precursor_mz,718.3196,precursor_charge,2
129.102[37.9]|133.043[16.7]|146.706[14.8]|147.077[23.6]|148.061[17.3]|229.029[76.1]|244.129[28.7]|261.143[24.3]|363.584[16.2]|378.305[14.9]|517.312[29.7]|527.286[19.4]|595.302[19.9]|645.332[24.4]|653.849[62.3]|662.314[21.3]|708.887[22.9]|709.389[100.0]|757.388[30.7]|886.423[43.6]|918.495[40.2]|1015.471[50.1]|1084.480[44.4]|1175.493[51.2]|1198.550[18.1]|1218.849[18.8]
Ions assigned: y1 +E 148.061, y2 +L 261.143, b5 527.286, b7 +TE 757.388, b8 +E 886.423, b9 +E 1015.471, b10 +C(cam) 1175.493, imm C(cam) 133.043
Candidate sequences:
1) KGQNVTEEEC(cam)LE [confident, 99%]
Precursor mass error: -3.5 ppm | Share of listed intensity explained: 29% | Bonds covered: 6 of 11 | Neutral mass: 1434.625 Da | Residues the ladder does not order: K1-V5, T6-E7

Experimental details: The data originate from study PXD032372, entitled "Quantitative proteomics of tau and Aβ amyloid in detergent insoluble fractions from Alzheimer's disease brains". The sample was obtained from Homo sapiens. Experimental condition: material: frontal cortex; clinical group: Alzheimer's disease. Digestion of the proteins employed Lys-N. The instrument in this experiment was Orbitrap Eclipse; ions were fragmented by HCD.